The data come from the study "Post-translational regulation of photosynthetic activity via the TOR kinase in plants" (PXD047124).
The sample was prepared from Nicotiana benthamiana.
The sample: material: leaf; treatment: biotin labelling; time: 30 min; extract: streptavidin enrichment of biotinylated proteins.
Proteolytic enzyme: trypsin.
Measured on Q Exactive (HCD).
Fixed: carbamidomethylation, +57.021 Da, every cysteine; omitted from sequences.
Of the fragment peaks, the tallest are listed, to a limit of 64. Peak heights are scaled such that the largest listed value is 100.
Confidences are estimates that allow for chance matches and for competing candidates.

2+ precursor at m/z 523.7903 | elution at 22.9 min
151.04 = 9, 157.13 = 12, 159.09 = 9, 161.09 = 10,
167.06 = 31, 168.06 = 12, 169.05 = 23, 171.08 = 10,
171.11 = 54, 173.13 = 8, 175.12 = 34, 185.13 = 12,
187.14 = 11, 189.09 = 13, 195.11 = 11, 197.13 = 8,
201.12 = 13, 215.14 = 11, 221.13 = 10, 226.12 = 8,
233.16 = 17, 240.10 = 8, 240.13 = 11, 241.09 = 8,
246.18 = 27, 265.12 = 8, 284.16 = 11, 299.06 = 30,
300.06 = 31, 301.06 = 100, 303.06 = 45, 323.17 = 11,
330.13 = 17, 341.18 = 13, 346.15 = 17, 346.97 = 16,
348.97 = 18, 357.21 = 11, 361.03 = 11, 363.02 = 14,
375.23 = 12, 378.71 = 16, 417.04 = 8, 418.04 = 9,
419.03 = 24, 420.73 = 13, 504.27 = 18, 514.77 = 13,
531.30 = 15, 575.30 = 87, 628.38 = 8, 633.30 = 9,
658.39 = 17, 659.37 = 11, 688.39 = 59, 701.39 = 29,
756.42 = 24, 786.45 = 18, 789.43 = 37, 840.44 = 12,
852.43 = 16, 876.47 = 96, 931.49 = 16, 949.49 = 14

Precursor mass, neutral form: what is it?
Neutral mass = 2 × (m/z − 1.00728) = 1045.566 Da.

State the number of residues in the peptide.
Length: 10 residues.

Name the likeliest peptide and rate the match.
GLSTIAEEVK (0.99)

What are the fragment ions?
876.47 is y8 | 575.30 is y5 | 688.39 is y6 | 171.11 is b2 | 789.43 is y7 | 246.18 is y2 | 504.27 is y4 | 330.13 is internal-AEE | 341.18 is b4-H2O | 375.23 is y3 | 240.13 is b3-H2O | 357.21 is y3-H2O